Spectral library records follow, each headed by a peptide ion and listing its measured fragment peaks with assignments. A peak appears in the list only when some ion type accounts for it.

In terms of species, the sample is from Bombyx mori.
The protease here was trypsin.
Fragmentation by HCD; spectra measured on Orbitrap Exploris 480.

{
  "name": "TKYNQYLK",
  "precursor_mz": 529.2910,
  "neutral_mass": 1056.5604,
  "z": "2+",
  "x": [129.103,130.087,136.077,147.114,212.141,230.152,260.199,393.215,406.174,423.265,478.769,569.243,665.371,798.381,811.411,828.432],
  "h": [1.00,0.13,0.28,0.21,0.04,0.09,0.05,0.02,0.11,0.05,0.04,0.06,0.08,0.02,0.02,0.34],
  "ann": ["y1-H2O+","y1-NH3+","Imm-Y","y1+","b2-H2O+","b2+","y2+","b3+","internal YNQ","y3+","y7++","internal YNQY","y5+","b6+","y6-NH3+","y6+"]
}
Match probability: 99%

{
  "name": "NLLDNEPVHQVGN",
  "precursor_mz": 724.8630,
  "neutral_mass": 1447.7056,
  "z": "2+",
  "x": [173.057,190.084,200.141,228.136,266.126,334.191,341.222,365.198,462.252,554.272,618.338,733.368,750.395,861.429,976.459,993.484,1032.517,1108.510,1204.571,1221.595],
  "h": [0.08,0.07,1.00,0.38,0.11,0.05,0.15,0.05,0.09,0.18,0.04,0.06,0.19,0.04,0.04,0.06,0.07,0.13,0.05,0.10],
  "ann": ["y2-NH3+","y2+","a2+","b2+","internal HQ","internal PVH","b3+","internal VHQ","internal PVHQ","y5+","internal PVHQVG","y7-NH3+","y7+","y8-H2O+","y9-NH3+","y9+","b9+","y10+","y11-NH3+","y11+"]
}
Match probability: 99%